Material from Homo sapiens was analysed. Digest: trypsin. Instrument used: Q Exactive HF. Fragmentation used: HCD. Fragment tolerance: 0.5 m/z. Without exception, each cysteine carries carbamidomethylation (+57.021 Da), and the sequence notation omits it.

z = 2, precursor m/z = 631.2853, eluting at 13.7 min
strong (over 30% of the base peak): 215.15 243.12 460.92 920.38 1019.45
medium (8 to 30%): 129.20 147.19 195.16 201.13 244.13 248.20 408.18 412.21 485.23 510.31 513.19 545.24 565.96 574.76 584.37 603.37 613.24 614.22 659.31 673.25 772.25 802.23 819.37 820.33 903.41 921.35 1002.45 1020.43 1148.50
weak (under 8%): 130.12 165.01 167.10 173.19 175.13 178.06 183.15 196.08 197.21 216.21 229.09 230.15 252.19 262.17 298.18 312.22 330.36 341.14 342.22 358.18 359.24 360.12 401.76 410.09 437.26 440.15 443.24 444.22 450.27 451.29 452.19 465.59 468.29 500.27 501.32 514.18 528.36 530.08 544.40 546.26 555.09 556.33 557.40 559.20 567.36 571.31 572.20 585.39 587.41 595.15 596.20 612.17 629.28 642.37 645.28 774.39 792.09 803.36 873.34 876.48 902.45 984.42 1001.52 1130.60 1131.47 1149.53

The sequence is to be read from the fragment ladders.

For the precursor at m/z 631.2853 in charge state 2+, the neutral mass is 1260.556 Da.

y series read C-terminus first; origin at water plus a proton (19.018):
y1 147.19: +128.17 = K/Q
y2 248.20: +101.01 = T
y3 408.18: +159.98 = C(+57.02)
y4 545.24: +137.06 = H
y5 659.31: +114.07 = N
y6 819.37: +160.06 = C(+57.02)
y7 920.38: +101.01 = T
y8 1019.45: +99.07 = V
y9 1148.50: +129.05 = E
Going from the last y ion to the whole peptide (MH+): 113.06 = L/I

From a start of one proton (1.007), the b ions read from the N-terminal end:
b2 243.12: +242.11 = a mass that would fit E + L/I, or K/Q + N
b3 342.22: +99.10 = V
b4 443.24: +101.02 = T
b5 603.37: +160.13 = C(+57.02)

Matched peptide: IEVTCNHCTK. Calculated mass: 1260.559 Da. The ladders do not distinguish L from I or K from Q.

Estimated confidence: secure, 99%
Assigned peaks: y1-H2O at 129.20; y1 at 147.19; a2 at 215.15; b2 at 243.12; y2 at 248.20; b3 at 342.22; y3 at 408.18; b4 at 443.24; y7²⁺ at 460.92; y8²⁺ at 510.31; y4 at 545.24; y4 iso1 at 546.26; y9-H2O²⁺ at 565.96; y9²⁺ at 574.76; b5 at 603.37; y5-NH3 at 642.37; y5 at 659.31; y6-NH3 at 802.23; y6-NH3 iso1 at 803.36; y6 at 819.37; y6 iso1 at 820.33; y7-H2O at 902.45; y7-NH3 at 903.41; y7 at 920.38; y7 iso1 at 921.35; y8-H2O at 1001.52; y8-NH3 at 1002.45; y8 at 1019.45; y8 iso1 at 1020.43; y9-NH3 at 1131.47; y9 at 1148.50; y9 iso1 at 1149.53